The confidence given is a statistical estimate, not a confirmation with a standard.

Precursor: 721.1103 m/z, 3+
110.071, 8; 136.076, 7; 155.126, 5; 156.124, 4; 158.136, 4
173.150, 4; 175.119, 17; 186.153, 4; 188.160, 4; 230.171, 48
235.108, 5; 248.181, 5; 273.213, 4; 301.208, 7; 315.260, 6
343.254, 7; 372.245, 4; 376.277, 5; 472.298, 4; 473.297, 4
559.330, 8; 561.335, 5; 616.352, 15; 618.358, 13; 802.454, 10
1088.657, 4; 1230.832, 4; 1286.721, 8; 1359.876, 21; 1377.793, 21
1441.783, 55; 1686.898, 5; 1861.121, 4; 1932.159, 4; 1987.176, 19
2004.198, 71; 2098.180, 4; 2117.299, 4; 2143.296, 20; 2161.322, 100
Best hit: [TMT6plex]-AATTLDEK[TMT6plex]IEK[TMT6plex]VR
Probability correct: 99%
Modified residues: a TMT 6/10/11-plex tag on the N-terminus, a TMT 6/10/11-plex tag on K8 and a TMT 6/10/11-plex tag on K11; Formula: C87[13C]12H172N21[15N]3O28; Theoretical neutral mass: 2160.3087 Da; Precursor mass error: +0.2 ppm; Backbone bonds with an ion: 6 of 12; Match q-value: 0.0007; From protein: Probable ATP-dependent RNA helicase DDX27 (DDX27, Q96GQ7); Position in protein: 82-94; Species: Homo sapiens; Precursor neutral mass: 2160.309 Da; Order taken from the database: T4-D6, K8-V12
Assignments: 175.119 (y1+), 1230.832 (y6+), 1359.876 (y7+), 1861.121 (y12+), 301.208 (b1+), 372.245 (b2+), 473.297 (b3+), 802.454 (b6+), 273.213 (a1+), 2161.322 (precursor+), 230.171 (tag ion)

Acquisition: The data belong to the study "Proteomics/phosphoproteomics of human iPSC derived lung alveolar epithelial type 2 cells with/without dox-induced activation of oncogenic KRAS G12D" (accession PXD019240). Sample from Homo sapiens. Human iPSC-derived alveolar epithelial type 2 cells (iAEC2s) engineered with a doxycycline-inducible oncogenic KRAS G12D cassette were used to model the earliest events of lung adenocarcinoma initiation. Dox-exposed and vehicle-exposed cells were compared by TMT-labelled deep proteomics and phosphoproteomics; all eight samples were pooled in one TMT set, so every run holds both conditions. Sample conditions: strain: iPSC line with NKX2-1 GFP and SFTPC tdTomato reporters; material: iPSC-derived alveolar epithelial type 2 cells; genotype: doxycycline-inducible KRAS G12D in AAVS1; extract: whole proteome; tmt mix: doxycycline vs vehicle. Proteins were digested with trypsin. Tandem mass spectra were obtained on Q Exactive HF-X. Peaks come from MaxQuant's processed lists, in which most multiply charged fragments are given as 1+.